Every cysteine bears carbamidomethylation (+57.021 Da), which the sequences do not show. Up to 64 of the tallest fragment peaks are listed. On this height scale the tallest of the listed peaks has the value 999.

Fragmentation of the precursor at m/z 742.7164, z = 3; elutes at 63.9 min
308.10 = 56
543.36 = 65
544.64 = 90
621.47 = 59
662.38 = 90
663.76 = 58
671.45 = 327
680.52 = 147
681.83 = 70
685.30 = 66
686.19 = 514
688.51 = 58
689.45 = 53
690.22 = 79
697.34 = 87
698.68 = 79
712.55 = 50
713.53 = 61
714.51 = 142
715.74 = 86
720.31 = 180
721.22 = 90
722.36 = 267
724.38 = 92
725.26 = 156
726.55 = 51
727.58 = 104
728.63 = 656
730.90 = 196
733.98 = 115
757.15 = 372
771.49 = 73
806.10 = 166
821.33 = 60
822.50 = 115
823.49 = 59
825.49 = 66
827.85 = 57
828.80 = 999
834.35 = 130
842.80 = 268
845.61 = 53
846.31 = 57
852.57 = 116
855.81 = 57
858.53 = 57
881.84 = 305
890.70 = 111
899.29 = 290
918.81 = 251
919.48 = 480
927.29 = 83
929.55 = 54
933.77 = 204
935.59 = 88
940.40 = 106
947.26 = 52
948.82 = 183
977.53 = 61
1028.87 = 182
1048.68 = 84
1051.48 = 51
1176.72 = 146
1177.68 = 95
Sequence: AVCVLK(carb)GDGPVQGTIHFEQK, 90%
Error: +0.5 ppm
Matched intensity: 29%
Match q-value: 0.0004
Protein: Superoxide dismutase [Cu-Zn] (Sod1, P08228)
Protein positions: 5-24
Stretches of unproven order: A1-V2, D8-K20
Identified fragments: b5+ at 543.36 | y18+++ at 686.19 | b6-NH3+ at 697.34 | b6+ at 714.51 | y13++ at 728.63 | y14++ at 757.15 | b7+ at 771.49 | y15++ at 842.80 | y16++ at 899.29 | y17++ at 948.82 | y18++ at 1028.87

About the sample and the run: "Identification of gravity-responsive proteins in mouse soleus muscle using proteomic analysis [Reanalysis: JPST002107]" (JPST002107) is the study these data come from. organism=Mus musculus. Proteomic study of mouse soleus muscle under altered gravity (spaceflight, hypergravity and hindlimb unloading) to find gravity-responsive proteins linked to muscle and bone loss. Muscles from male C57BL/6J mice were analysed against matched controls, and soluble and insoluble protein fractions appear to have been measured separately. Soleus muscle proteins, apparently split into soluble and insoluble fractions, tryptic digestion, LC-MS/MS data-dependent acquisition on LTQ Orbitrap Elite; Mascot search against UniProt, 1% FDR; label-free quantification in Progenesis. The sample: strain: C57BL/6J; material: soleus muscle; treatment: hypergravity. The proteins had been digested by trypsin. MS instrument: LTQ Orbitrap Elite. Fragment tolerance: 0.5 m/z.